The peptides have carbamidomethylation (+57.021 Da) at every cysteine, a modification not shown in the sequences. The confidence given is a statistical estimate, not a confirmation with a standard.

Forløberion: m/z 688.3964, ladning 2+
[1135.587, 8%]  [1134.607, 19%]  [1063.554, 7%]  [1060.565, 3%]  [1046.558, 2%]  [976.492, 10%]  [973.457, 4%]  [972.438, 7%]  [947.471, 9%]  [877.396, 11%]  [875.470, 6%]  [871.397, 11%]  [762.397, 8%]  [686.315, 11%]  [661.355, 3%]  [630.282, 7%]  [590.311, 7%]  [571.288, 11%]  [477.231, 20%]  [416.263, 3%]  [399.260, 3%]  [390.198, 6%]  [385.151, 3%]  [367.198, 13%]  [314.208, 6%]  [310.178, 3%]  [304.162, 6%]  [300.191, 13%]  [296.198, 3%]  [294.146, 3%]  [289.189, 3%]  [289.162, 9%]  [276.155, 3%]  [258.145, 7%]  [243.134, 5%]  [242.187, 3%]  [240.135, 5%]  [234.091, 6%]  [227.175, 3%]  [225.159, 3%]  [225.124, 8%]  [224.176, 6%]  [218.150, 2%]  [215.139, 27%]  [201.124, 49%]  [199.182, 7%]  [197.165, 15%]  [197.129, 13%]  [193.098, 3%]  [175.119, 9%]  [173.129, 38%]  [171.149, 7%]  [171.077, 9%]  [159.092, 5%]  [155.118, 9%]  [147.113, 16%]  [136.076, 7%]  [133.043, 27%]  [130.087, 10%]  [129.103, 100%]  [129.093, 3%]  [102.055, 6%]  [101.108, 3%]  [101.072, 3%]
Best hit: KIASTLTALSNEK
Conf.: 0.99
Mods: none | Theoretical neutral mass: 1374.7718 Da | Mass error: +4.7 ppm | Bonds covered: 10 of 12 | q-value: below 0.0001 | From protein: Eukaryotic translation initiation factor 3 subunit J (hcr-1, Q7S931) | Species: Neurospora crassa | Measured neutral mass: 1374.778 Da | Order not fixed by the main ion series: K1-I2, S4-T5
Assigned peaks: 101.11 -> a1, 102.06 -> imm E, 129.10 -> y1-H2O, 130.09 -> y1-NH3, 147.11 -> y1, 224.18 -> b2-H2O, 225.16 -> b2-NH3, 242.19 -> b2, 258.15 -> y2-H2O, 276.16 -> y2, 296.20 -> b3-NH3, 390.20 -> y3, 477.23 -> y4, 590.31 -> y5, 661.36 -> y6, 762.40 -> y7, 875.47 -> y8, 1063.55 -> y10, 1134.61 -> y11

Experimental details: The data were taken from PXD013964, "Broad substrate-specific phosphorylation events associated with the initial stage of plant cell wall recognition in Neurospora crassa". Species: Neurospora crassa. The proteins were cleaved with trypsin. Measured on Q Exactive.